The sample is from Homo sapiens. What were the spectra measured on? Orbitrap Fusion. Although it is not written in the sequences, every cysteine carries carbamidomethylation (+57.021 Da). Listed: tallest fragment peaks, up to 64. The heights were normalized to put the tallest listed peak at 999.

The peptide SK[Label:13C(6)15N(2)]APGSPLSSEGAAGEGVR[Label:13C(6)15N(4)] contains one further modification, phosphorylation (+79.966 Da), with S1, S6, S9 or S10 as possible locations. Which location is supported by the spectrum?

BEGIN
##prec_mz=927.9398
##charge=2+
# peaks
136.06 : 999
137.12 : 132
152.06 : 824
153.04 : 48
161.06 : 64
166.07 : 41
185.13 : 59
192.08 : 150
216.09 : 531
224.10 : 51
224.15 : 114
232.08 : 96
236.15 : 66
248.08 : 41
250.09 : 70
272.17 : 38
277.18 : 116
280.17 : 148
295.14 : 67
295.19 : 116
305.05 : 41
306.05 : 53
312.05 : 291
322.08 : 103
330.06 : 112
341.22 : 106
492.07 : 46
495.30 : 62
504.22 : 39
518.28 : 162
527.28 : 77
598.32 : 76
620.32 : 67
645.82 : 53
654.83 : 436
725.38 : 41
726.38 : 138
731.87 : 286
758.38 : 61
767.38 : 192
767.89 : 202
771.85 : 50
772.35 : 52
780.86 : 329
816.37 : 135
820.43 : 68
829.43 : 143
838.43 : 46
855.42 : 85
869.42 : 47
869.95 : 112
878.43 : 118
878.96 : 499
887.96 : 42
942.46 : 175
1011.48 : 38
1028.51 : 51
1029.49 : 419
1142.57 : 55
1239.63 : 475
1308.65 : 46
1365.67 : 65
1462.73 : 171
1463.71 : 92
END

The site is S6, and the peptide is written SK[Label:13C(6)15N(2)]APGS[Phospho]PLSSEGAAGEGVR[Label:13C(6)15N(4)]. The ions y(13)^2 at 620.32, y(11) at 1029.49 and y(13) at 1239.63 fit S6 and not S9. The signal assigned to y(10) at 942.46, y(11) at 1029.49 and y(13) at 1239.63 is compatible with S6 and not with S10. The assignment to S6 agrees with b(3) at 295.19, y(16)^2 at 780.86 and y(17)^2 at 816.37, while the assignment to S1 does not.

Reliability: almost certain, 99%
Ion assignments: 185.13 [y(1) +R[Label:13C(6)15N(4)]], 341.22 [y(3) +GV], 527.28 [y(5) +GE], 598.32 [y(6) +A], 726.38 [y(8) +GA], 855.42 [y(9) +E], 942.46 [y(10) +S], 1029.49 [y(11) +S], 1142.57 [y(12) +L], 1239.63 [y(13) +P], 620.32 [y(13)^2], 780.86 [y(16)^2 +PGS[Phospho]], 816.37 [y(17)^2 +A], 224.15 [b(2) +SK[Label:13C(6)15N(2)]], 295.19 [b(3) +A], 1011.48 [y(11)-18], 1308.65 [y(14)-98], 654.83 [y(14)-98^2], 1365.67 [y(15)-98], 1462.73 [y(16)-98], 731.87 [y(16)-98^2], 771.85 [y(16)-18^2], 772.35 [y(16)-17^2], 767.38 [y(17)-98^2], 277.18 [b(3)-18], 518.28 [b(6)-98], 878.96 [precursor-98^2], 322.08 [int PGS[Phospho]], 767.89 [y(17)-98^2 13C], 1463.71 [y(16)-98 13C]